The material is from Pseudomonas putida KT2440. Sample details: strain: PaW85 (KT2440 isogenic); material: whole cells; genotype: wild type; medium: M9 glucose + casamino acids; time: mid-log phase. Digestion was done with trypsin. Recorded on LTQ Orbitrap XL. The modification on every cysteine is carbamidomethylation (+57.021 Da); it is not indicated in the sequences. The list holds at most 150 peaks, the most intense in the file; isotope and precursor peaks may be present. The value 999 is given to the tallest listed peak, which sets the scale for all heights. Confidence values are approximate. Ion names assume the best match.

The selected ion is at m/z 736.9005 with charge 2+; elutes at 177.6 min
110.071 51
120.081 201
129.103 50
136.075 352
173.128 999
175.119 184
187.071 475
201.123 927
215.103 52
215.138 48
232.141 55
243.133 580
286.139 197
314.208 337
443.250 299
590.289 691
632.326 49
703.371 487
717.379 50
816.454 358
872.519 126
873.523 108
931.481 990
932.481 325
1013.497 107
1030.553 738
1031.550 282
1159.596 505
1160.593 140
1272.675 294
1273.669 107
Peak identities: 175.12 y1; 232.14 y2; 590.29 y5; 703.37 y6; 816.45 y7; 931.48 y8; 1030.55 y9; 1159.60 y10; 1272.68 y11; 201.12 b2; 314.21 b3; 443.25 b4; 173.13 a2; 187.07 internal-EG; 215.10 internal-VD; 215.14 internal-LT; 243.13 internal-LE; 932.48 y8+i; 1031.55 y9+i; 1160.59 y10+i; 1273.67 y11+i
Candidate: SILEVDLLTQEGR (99%)
Formula: C63H109N17O23 | Monoisotopic mass: 1471.7882 Da | Species: Pseudomonas putida | Measured neutral mass: 1471.786 Da